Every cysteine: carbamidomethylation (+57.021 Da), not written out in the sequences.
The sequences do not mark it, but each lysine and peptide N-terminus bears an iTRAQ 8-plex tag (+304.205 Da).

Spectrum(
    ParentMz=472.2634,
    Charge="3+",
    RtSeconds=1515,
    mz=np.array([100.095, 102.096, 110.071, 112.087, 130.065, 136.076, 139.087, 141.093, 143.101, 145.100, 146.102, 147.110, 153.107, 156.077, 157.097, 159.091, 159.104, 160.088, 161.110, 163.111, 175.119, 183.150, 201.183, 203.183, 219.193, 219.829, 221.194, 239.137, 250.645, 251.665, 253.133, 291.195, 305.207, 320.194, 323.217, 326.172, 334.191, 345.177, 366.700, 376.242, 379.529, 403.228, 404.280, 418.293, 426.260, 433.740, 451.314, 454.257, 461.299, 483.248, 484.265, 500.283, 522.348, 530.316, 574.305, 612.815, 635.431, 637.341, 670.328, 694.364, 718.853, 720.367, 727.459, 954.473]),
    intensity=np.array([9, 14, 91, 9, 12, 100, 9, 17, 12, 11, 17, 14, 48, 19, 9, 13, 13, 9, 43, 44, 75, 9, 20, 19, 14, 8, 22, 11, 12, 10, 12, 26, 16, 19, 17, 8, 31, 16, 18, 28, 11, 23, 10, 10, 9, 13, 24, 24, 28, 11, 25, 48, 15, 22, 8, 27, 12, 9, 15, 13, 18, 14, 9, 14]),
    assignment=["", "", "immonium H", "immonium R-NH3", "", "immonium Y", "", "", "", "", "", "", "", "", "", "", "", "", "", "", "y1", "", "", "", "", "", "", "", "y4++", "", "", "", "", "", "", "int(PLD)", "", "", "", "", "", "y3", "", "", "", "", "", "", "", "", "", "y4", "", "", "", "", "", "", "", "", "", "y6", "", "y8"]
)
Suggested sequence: RPHGYPLDR
Confidence: 95%
Modifications: only the fixed ones
Chemical formula: C56[13C]7H99N20[15N]O16
Calculated mass: 1413.7784 Da
Mass error: -7.1 ppm
Explained intensity: 30%
Cleavages seen: 5 of 8
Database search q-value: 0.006
Stretches of unproven order: P2-H3, G4-Y5, L7-D8

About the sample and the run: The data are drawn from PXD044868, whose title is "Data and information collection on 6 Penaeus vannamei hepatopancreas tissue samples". Sample from Penaeus vannamei. Recorded for this sample: material: hepatopancreas; treatment: white spot syndrome virus infection; time: 12 h post infection. Proteins were proteolysed with trypsin. Instrument = Q Exactive HF.